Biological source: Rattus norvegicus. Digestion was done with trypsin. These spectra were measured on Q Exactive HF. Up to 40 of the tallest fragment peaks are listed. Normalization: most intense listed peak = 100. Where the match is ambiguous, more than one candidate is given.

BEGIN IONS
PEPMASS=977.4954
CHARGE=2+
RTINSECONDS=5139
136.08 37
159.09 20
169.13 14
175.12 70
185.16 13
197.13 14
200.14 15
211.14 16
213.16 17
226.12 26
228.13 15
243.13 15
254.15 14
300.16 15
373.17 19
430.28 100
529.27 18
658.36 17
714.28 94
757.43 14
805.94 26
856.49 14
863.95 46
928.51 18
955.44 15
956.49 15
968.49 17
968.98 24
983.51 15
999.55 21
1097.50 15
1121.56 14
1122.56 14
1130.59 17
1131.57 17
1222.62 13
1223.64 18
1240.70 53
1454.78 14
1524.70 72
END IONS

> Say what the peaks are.
m/z 175.12: y1
m/z 430.28: y4
m/z 928.51: y9
m/z 999.55: y10
m/z 1240.70: y12
m/z 1454.78: y14
m/z 805.94: y15 2+
m/z 714.28: b5
m/z 955.44: b7
m/z 1097.50: b9
m/z 1524.70: b13
m/z 968.49: precursor-H2O 2+
m/z 968.98: precursor-NH3 2+

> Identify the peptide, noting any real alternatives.
- C[+125.0477]DRVDQLAAQLADLAAR, 99%

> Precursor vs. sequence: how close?
The calculated m/z is 977.4942, so the error is +1.2 ppm.

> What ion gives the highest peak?
The m/z 430.28 peak is y4, meaning the last 4 residues (LAAR), charge 1+.

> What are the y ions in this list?
y1, y4, y9, y10, y12, y14 and y15.